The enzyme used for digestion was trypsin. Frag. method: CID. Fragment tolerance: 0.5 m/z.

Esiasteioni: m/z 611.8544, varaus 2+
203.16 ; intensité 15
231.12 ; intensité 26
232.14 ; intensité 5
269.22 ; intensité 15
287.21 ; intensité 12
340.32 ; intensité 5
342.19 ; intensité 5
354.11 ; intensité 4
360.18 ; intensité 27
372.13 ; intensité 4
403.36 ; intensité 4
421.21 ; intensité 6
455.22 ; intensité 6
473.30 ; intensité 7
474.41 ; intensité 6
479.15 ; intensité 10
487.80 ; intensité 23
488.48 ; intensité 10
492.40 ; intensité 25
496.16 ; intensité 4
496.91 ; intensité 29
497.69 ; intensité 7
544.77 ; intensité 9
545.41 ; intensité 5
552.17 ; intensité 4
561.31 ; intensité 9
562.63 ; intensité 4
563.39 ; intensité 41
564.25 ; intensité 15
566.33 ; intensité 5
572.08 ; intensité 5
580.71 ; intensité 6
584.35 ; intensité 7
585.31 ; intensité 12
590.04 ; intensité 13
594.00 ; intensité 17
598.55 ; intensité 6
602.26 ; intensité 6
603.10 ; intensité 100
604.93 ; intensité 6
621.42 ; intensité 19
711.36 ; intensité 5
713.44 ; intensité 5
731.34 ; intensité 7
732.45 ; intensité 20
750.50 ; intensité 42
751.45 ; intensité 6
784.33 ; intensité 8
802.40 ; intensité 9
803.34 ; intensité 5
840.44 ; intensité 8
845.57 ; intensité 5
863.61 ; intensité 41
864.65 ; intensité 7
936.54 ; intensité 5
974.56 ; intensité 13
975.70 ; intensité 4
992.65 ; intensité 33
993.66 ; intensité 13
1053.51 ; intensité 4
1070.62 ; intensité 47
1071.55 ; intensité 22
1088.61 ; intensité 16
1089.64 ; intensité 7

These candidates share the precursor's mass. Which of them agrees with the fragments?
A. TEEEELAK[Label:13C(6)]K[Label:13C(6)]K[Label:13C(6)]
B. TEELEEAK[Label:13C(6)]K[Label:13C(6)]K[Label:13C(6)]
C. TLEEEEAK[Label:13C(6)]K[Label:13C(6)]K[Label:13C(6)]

Best fit: B
Matches among the b and y ions: 13 for A, 17 for B and 12 for C.

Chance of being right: 99%
Annotated peaks: 203.16 a2 | 231.12 b2 | 269.22 y2-H2O | 287.21 y2 | 342.19 b3-H2O | 360.18 b3 | 403.36 y3-H2O | 455.22 b4-H2O | 473.30 b4 | 487.80 y8-H2O++ | 492.40 y4 | 496.91 y8++ | 561.31 y9++ | 584.35 b5-H2O | 602.26 b5 | 603.10 parent-H2O++ | 621.42 y5 | 713.44 b6-H2O | 731.34 b6 | 732.45 y6-H2O | 750.50 y6 | 751.45 y6 isotope | 784.33 b7-H2O | 802.40 b7 | 803.34 b7 isotope | 845.57 y7-H2O | 863.61 y7 | 864.65 y7 isotope | 936.54 b8 | 974.56 y8-H2O | 992.65 y8 | 993.66 y8 isotope | 1053.51 b9-NH3 | 1070.62 b9 | 1071.55 b9 isotope